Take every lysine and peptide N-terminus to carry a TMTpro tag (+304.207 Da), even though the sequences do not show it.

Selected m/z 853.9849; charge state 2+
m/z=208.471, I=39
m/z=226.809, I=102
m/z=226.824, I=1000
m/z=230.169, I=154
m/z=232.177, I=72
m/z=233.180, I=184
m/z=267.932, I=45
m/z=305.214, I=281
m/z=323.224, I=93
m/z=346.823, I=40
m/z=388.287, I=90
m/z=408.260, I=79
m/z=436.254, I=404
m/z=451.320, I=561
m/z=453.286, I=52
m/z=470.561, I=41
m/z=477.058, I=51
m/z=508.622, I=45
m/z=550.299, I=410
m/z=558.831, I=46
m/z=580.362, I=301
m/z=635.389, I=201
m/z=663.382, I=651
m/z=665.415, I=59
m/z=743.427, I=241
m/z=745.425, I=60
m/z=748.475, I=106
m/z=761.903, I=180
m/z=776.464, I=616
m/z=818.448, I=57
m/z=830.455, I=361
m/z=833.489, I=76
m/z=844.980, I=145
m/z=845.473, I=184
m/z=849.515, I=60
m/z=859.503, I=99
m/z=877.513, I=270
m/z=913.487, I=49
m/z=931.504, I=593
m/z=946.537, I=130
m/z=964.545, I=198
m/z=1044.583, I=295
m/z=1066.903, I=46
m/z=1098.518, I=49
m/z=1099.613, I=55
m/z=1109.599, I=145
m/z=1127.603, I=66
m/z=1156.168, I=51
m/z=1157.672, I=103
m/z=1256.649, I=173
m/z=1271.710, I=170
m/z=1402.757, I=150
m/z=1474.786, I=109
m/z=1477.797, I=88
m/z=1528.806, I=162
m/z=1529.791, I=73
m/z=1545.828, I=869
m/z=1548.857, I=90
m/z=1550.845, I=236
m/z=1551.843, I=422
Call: MNLLTSYEK 99%
Mods: only the fixed ones | Calculated monoisotopic mass: 1705.9570 Da | Error: -1.0 ppm | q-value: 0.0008 | Observed mass: 1705.955 Da | Residues whose order the peaks leave open: none
Peak annotations: b3 (663.382), b4 (776.464), y5 (931.504), y1 (451.320), b2 (550.299), b1 (436.254), y4 (830.455), y2 (580.362), y6 (1044.583), whole tag (305.214), b5 (877.513), y3 (743.427), a3 (635.389), b6 (964.545), precursor-NH3(2+) (845.473), b8 (1256.649), y8 (1271.710), precursor-H2O(2+) (844.980), b7-H2O (1109.599), b6-H2O (946.537), a4 (748.475), y7 (1157.672), b5-H2O (859.503), a1 (408.260), b7 (1127.603), a5 (849.515), a7 (1099.613), y5-H2O (913.487)

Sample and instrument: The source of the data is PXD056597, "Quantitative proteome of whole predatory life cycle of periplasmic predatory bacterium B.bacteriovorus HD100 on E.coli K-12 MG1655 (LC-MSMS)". Organism: Bdellovibrio bacteriovorus HD100. The sample: strain: HD100 and K-12 MG1655; material: cell pellet; genotype: wild type; medium: Ca/HEPES buffer. The peptides result from digestion with trypsin. Tandem mass spectra were obtained on Orbitrap Fusion Lumos.